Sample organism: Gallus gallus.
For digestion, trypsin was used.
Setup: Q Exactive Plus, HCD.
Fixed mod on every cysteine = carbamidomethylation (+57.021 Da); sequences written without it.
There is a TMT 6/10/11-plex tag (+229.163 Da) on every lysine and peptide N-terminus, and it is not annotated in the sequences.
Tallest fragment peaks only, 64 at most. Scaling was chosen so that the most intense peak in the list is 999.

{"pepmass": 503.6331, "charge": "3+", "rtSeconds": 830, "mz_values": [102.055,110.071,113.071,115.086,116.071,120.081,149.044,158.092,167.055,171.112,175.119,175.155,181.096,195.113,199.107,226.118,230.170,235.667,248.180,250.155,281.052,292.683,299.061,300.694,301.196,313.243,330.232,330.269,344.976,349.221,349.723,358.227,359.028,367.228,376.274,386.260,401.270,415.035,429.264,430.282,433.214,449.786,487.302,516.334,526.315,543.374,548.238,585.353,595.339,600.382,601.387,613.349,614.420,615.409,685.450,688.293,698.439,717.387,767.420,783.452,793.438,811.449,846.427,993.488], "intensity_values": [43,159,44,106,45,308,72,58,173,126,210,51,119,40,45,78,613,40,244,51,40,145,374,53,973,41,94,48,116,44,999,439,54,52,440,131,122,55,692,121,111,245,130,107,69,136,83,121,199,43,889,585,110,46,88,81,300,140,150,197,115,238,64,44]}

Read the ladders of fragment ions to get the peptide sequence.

Precursor record: m/z 503.6331 | charge 3+ | neutral mass 1507.877 Da.

y ladder, read from the C-terminal end, beginning with water plus a proton (19.018):
y1 376.274: +357.256 = K(+229.16)
y3 601.387: +225.113 = possibly P + Q (order not shown)
y4 698.439: +97.052 = P
Subtract the last y ion from the whole peptide (MH+): 810.45 = a stretch of undetermined residues

Take a proton (1.007) as the start and read the b series from the N-terminus:
b1 358.227: +357.220 = Q with the terminal +229.16
b2 429.264: +71.037 = A
b3 526.315: +97.051 = P
b4 613.349: +87.034 = S
b6 811.449: +198.100 = possibly P + T (order not shown)

Putting the steps together: QAPS<198.100>P<225.113>K. This is not a full sequence.

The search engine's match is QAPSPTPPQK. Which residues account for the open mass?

The gap of 198.100 is PT, calculated 198.100.
The gap of 225.113 is PQ, calculated 225.111.
The whole peptide comes to 1507.876 Da, against 1507.877 measured.

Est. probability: 0.99
Fragment matches:
349.723: y(4)²⁺
301.196: y(3)²⁺
601.387: y(3)
429.264: b(2)
230.170: intact tag
613.349: b(4)
376.274: y(1)
358.227: b(1)
698.439: y(4)
811.449: b(6)
595.339: b(4)-H2O
783.452: a(6)
292.683: y(3)-NH3²⁺
487.302: y(2)-NH3
171.112: internal-PT-CO
401.270: a(2)
585.353: a(4)
181.096: internal-PT-H2O
793.438: b(6)-H2O
330.232: a(1)
226.118: internal-PQ
526.315: b(3)
199.107: internal-PT
195.113: internal-PP